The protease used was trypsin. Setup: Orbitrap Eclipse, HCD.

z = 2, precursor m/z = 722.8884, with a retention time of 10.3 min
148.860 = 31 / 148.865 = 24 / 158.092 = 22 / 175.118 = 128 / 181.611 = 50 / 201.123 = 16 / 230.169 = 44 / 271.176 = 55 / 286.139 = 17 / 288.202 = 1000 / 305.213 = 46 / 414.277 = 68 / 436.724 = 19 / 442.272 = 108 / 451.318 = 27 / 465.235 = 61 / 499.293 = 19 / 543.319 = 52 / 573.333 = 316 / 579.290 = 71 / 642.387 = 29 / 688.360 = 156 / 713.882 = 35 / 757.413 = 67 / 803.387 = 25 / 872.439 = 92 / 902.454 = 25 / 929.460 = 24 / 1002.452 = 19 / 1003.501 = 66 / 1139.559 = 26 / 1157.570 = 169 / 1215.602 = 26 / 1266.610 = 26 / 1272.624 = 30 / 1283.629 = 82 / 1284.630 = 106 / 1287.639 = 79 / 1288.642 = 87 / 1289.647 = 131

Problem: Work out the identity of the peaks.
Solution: y1-NH3 (158.09) | y1 (175.12) | TV internal (201.12) | y2-NH3 (271.18) | DGL internal (286.14) | y2 (288.20) | cleaved tag (305.21) | a1 (414.28) | b5++ (436.72) | b1 (442.27) | b6++ (465.24) | b2 (543.32) | y5 (573.33) | b8++ (579.29) | b3 (642.39) | y6 (688.36) | p-H2O++ (713.88) | b4 (757.41) | y7 (803.39) | b5 (872.44) | y8 (902.45) | b6 (929.46) | y9 (1003.50) | b8-H2O (1139.56) | b8 (1157.57)

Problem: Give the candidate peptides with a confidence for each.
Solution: [+304.2071]-HTVDDGLDIR (confidence 0.99)

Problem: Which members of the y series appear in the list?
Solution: y1, y2, y5, y6, y7, y8 and y9.

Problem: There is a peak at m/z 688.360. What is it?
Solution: The ion y6 accounts for m/z 688.360: the last 6 residues (DGLDIR), charge 1+.

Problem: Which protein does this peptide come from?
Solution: Cullin-associated NEDD8-dissociated protein 1 (CAND1, Q86VP6), residues 1073 to 1082.

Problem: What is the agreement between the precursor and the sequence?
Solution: Since the calculated m/z is 722.8894, the error works out to -1.4 ppm.